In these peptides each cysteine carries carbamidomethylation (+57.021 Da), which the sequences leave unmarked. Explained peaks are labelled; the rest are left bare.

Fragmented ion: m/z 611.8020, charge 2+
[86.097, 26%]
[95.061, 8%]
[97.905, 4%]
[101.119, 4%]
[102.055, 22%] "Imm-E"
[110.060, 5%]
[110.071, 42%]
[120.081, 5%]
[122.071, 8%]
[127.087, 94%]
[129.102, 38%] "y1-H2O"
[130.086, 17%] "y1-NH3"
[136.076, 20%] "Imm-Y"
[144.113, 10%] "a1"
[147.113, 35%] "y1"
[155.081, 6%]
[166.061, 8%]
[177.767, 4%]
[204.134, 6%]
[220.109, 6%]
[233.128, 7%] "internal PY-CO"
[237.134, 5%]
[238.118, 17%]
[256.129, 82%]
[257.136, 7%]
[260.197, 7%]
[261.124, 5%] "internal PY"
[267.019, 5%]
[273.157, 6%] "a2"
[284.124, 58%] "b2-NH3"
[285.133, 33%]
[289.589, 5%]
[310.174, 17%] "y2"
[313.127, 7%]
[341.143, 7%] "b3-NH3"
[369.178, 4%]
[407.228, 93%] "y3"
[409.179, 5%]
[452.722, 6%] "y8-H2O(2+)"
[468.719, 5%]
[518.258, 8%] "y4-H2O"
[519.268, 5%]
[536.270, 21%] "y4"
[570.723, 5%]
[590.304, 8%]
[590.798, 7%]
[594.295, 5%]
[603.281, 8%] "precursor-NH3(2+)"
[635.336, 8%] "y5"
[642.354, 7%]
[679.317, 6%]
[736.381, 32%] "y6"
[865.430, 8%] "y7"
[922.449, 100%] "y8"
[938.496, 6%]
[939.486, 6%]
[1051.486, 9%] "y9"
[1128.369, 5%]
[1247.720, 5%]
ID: [Carbamyl]-KEGETVEPYK
Probability correct: 99%
Other possibilities: nothing close
Chemical formula: C53H83N13O20
Theoretical neutral mass: 1221.5877 Da
Backbone bonds with an ion: 9 of 9
Taxon: Homo sapiens
Measured neutral mass: 1221.589 Da

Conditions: The biological material was derived from Homo sapiens. Recorded for this sample: strain: LoVo. Proteolytic enzyme: trypsin. Acquired with HCD fragmentation.